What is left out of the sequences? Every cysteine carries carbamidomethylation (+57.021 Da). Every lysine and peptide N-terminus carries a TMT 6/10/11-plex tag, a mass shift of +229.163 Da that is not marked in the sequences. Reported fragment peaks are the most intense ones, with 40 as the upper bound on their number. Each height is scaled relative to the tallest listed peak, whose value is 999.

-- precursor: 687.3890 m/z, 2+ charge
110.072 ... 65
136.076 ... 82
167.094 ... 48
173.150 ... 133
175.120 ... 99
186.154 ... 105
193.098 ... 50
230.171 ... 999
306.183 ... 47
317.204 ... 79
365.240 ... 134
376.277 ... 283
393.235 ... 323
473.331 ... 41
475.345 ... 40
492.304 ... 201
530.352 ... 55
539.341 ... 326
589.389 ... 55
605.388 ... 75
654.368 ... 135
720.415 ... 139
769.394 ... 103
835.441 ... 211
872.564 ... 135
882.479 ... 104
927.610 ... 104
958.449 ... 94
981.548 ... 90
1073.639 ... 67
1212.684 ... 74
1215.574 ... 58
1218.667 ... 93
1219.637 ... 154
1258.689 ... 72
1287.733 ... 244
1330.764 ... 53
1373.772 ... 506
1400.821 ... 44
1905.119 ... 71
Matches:
#1 YVIDDYK [secure]
PTMs: only the fixed ones
Elemental formula: C59[13C]8H102N10[15N]2O18
Mass error: -0.7 ppm
Explained intensity: 64%
Bonds covered: 6 of 6
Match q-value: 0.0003
From protein: Hypothetical membrane associated protein (H16_A0407, Q0KEL4)
Protein's organism: Cupriavidus necator
Precursor neutral mass: 1372.763 Da
Peptide ends: one end was not made by the enzyme
What each peak is:
230.171: intact tag
1373.772: precursor+
539.341: y2+
393.235: b1+
376.277: y1+
835.441: b5+
492.304: b2+
720.415: b4+
654.368: y3+
365.240: a1+
882.479: y5+
769.394: y4+
981.548: y6+
136.076: immonium Y
605.388: b3+

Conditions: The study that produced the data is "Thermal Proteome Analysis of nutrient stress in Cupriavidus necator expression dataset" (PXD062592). Organism(s): Cupriavidus necator H16. Sample conditions: strain: H16; material: cells. The proteins had been digested by trypsin. For these measurements the instrument was Q Exactive. Where isotope peaks gave a fragment's charge, it was converted to its singly charged m/z.